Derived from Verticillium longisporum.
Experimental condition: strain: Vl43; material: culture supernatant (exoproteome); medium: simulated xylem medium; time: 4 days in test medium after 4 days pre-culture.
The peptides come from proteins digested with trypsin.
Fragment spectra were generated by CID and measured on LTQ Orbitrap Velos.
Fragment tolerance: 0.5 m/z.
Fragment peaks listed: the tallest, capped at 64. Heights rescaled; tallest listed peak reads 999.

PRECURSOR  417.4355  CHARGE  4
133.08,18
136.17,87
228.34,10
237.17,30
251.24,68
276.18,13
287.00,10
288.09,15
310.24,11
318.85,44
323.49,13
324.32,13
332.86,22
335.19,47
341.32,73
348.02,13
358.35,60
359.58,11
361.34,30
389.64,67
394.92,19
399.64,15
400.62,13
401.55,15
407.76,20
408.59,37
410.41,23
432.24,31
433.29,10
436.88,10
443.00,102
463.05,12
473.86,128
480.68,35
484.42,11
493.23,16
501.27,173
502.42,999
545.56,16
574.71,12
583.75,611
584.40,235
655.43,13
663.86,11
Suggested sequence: KVIC(+57.02)YGDHC(+57.02)EEEK - 0.99
Modified residues: carbamidomethylation on C4 and carbamidomethylation on C9 | Elemental formula: C69H107N19O25S2 | Mass error: +0.1 ppm | Share of listed intensity explained: 76% | Bonds covered: 5 of 12 | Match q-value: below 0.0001 | Observed mass: 1665.713 Da | Order taken from the database: K1-V2, D7-K13
Peak annotations: 473.86 y(7)²⁺ | 502.42 y(8)²⁺ | 335.19 y(8)³⁺ | 583.75 y(9)²⁺ | 389.64 y(9)³⁺ | 443.00 y(10)³⁺ | 480.68 y(11)³⁺ | 341.32 b(3) | 501.27 b(4) | 251.24 b(4)²⁺ | 332.86 b(5)²⁺ | 361.34 b(6)²⁺ | 136.17 imm Y